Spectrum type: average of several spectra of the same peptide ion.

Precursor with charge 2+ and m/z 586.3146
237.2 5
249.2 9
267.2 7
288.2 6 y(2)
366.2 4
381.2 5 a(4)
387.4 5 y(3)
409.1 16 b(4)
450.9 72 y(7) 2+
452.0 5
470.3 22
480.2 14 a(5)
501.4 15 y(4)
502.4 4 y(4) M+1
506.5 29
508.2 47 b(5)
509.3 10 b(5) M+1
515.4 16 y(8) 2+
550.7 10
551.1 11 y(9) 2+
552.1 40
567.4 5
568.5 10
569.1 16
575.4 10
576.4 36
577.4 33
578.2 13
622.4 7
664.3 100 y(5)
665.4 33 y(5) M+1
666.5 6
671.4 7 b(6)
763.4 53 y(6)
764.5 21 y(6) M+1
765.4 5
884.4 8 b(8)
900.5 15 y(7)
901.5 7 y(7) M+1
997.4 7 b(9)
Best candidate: AAEHVYNVLR
Confidence: 0.99
Protein's organism: Escherichia coli

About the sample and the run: Taxonomy: Escherichia coli. Peptides were fragmented with CID. Fragment masses are of low resolution, good to about 0.5 m/z.